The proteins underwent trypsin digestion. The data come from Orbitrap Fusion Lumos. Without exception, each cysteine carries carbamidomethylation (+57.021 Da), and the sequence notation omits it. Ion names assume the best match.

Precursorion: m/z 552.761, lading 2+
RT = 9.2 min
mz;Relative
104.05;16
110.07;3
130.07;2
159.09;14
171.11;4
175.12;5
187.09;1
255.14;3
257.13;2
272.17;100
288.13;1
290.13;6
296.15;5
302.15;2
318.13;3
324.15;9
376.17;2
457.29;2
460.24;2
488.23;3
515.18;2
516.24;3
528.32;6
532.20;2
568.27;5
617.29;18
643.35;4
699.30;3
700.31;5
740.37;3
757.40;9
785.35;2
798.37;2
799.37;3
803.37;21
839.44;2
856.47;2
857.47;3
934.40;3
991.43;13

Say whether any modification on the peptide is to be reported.
The answer is no.

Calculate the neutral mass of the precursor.
In daltons, 1103.507, from (m/z − 1.00728) × 2.

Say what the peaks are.
y1 +R at 175.12; y2 +P at 272.17; y4 +ED at 516.24; y5 +T at 617.29; y6 +W at 803.37; y7 +M at 934.40; y8 +G at 991.43; b2 +LG at 171.11; b3 +M at 302.15; b4 +W at 488.23; y2-NH3 at 255.14; y6-H2O at 785.35; b6-H2O at 700.31; a4 at 460.24; internal WT at 288.13; internal MW-CO at 290.13; internal MW at 318.13; internal WTED at 532.20; M immonium at 104.05; W immonium at 159.09

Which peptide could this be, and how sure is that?
LGMWTEDPR (prob. 99%)